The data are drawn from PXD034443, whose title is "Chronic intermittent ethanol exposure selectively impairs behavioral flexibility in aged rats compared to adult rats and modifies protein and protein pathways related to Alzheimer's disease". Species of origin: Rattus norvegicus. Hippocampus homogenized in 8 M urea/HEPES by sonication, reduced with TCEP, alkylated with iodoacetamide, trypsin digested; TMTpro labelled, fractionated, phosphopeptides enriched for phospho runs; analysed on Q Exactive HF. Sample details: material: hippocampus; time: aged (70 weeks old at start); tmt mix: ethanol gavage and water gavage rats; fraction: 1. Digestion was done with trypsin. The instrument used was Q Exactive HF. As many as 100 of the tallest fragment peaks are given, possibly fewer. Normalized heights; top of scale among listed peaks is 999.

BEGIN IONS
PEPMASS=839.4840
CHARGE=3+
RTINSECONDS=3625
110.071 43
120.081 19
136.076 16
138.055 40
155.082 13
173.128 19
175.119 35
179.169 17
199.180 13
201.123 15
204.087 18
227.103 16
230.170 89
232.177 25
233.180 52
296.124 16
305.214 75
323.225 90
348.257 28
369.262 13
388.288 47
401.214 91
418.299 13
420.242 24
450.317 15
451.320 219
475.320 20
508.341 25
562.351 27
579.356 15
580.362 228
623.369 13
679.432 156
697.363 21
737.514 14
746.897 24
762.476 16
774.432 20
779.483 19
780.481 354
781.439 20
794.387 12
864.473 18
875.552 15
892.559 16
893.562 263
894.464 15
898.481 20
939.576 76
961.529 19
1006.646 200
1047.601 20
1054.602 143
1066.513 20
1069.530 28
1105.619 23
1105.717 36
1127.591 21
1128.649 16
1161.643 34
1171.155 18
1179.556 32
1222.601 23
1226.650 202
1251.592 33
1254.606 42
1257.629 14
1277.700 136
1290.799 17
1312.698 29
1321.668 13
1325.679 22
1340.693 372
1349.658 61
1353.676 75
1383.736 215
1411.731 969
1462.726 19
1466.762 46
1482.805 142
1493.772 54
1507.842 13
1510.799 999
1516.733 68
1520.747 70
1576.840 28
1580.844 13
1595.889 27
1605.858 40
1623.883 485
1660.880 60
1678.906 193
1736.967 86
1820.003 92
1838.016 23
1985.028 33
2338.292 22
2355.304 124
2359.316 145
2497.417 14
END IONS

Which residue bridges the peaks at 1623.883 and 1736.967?
The peaks are 113.084 apart, matching leucine or isoleucine (L/I) with residue mass 113.084.

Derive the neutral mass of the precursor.
In daltons, 2515.430, from (m/z − 1.00728) × 3.

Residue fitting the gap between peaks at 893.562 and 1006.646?
The step is 113.084; leucine or isoleucine (L/I) has residue mass 113.084 and matches it.

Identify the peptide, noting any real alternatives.
[TMTpro]-K[TMTpro]SDDGDNAVIITVEK[TMTpro]
Confidence in the match: 99%

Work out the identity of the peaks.
y1 +K[TMTpro] 451.320, y2 +E 580.362, y3 +V 679.432, y4 +T 780.481, y5 +I 893.562, y6 +I 1006.646, y7 +V 1105.717, y9 +NA 1290.799, b1 +[TMTpro]-K[TMTpro] 737.514, b1(2+) 369.262, b3 +SD 939.576, b4 +D 1054.602, b6 +GD 1226.650, b7 +N 1340.693, b8 +A 1411.731, b9 +V 1510.799, b10 +I 1623.883, b11 +I 1736.967, b12 +T 1838.016, y2-18 562.351, y5-18 875.552, b8-18(2+) 697.363, b9-17 1493.772, b9-18(2+) 746.897, b10-18 1605.858, b12-18 1820.003, a7 1312.698, a8 1383.736, a9 1482.805, a10 1595.889, internal-TV-28 173.128, internal-TV 201.123, tag ion 305.214

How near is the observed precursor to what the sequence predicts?
Using the theoretical m/z of 839.4844, one obtains an error of -0.5 ppm.

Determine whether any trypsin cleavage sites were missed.
After K1; 1 in total.

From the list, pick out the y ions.
y1, y2, y3, y4, y5, y6, y7 and y9.

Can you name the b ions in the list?
b1, b3, b4, b6, b7, b8, b9, b10, b11 and b12.